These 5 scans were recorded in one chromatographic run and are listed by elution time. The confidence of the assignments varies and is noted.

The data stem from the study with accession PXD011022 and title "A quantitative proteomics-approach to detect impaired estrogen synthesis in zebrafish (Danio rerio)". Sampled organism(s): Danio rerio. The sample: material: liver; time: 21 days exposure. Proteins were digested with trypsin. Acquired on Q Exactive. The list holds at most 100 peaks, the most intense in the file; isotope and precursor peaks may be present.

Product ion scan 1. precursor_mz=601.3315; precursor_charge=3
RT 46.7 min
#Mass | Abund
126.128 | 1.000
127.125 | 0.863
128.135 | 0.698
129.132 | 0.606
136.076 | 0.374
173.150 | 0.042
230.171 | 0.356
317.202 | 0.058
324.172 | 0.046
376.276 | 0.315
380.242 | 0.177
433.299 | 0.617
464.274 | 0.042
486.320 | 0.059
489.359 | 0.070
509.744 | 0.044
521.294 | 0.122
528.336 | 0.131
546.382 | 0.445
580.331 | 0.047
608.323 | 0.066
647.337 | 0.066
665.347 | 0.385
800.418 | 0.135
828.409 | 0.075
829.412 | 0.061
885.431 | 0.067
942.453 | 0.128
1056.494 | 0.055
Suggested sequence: [TMT6plex]-SFGSGYGGNSLLGK[TMT6plex]
Estimated confidence: confident
Runners-up: none close
Intensity explained: 92%; Cleavages seen: 12 of 13; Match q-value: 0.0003; Order taken from the database: S10-L11
Peak labels:
reporter	126.128
reporter	127.125
reporter	128.135
reporter	129.132
Imm-Y	136.076
intact tag	230.171
b1+	317.202
y1+	376.276
y2+	433.299
b2+	464.274
b3+	521.294
y3+	546.382
a4+	580.331
b4+	608.323
b5-H2O+	647.337
b5+	665.347
a6+	800.418
b6+	828.409
b6+ 13C	829.412
b7+	885.431
b8+	942.453
b9+	1056.494

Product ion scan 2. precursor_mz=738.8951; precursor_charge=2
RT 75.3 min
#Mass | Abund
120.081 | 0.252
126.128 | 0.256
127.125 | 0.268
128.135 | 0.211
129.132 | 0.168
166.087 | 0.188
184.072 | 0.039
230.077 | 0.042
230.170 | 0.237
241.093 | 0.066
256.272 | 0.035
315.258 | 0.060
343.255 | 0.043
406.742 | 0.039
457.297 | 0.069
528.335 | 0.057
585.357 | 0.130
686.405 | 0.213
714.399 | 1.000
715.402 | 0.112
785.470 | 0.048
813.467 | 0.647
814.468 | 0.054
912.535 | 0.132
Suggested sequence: [TMT6plex]-LNAGEVVIGDGGF
Estimated confidence: confident
Runners-up: none close
Intensity explained: 96%; Cleavages seen: 8 of 12; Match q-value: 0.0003; Order taken from the database: I8-G12
Peak labels:
Imm-F	120.081
reporter	126.128
reporter	127.125
reporter	128.135
reporter	129.132
y1+	166.087
int GDG	230.077
intact tag	230.170
a1+	315.258
b1+	343.255
b2+	457.297
b3+	528.335
b4+	585.357
a5+	686.405
b5+	714.399
b5+ 13C	715.402
a6+	785.470
b6+	813.467
b6+ 13C	814.468
b7+	912.535

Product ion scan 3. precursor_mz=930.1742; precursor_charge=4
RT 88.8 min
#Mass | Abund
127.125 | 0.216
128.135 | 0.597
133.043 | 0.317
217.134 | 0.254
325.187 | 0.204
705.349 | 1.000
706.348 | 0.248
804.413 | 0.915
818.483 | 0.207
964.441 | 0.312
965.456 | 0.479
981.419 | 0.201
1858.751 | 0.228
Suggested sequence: [TMT6plex]-TGAMDVC[Carbamidomethyl]PFIPVQNVTMEEC[Carbamidomethyl]VQC[Carbamidomethyl]ANEFGQR via the M+1 peak
Estimated confidence: tentative
Runners-up: none close
Peak labels:
reporter	127.125
reporter	128.135
Imm-C(cam)	133.043
int PVQ	325.187
b5+	705.349
b5+ 13C	706.348
b6+	804.413
b7+	964.441
y8+	981.419
y15+	1858.751

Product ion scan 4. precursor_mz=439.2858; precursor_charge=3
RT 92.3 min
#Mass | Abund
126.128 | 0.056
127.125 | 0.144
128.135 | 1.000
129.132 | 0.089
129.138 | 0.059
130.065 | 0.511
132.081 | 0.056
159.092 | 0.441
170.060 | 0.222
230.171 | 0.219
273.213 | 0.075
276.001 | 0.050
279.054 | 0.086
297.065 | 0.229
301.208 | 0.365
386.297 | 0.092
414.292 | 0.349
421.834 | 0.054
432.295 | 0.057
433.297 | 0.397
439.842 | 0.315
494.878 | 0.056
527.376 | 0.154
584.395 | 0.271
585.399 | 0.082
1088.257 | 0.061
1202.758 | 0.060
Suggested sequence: [TMT6plex]-AILGLWGK[TMT6plex]
Estimated confidence: fairly confident
Runners-up: [TMT6plex]-ALLGEARK[TMT6plex] (doubtful)
Intensity explained: 68%; Cleavages seen: 5 of 7; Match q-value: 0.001; Order taken from the database: L5-W6, G7-K8
Peak labels (top candidate):
reporter	126.128
reporter	127.125
reporter	128.135
reporter	129.132
reporter	129.138
Imm-W	159.092
intact tag	230.171
a1+	273.213
b1+	301.208
a2+	386.297
b2+	414.292
y2+	433.297
b3+	527.376
b4+	584.395
b4+ 13C	585.399

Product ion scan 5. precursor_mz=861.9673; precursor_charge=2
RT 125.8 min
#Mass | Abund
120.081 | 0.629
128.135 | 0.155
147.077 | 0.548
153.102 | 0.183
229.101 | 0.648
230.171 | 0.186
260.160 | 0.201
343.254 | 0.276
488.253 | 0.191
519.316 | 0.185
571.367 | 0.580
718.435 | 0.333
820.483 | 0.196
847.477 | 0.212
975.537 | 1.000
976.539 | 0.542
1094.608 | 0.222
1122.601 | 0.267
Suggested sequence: [TMT6plex]-LLDFEQFLPMLQ
Estimated confidence: confident
Runners-up: none close
Intensity explained: 91%; Cleavages seen: 9 of 11; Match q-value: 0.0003; Order taken from the database: L2-D3, P9-M10
Peak labels:
Imm-F	120.081
reporter	128.135
y1+	147.077
int PM	229.101
intact tag	230.171
y2+	260.160
b1+	343.254
y4+	488.253
b3+	571.367
b4+	718.435
b5+	847.477
b6+	975.537
b6+ 13C	976.539
a7+	1094.608
b7+	1122.601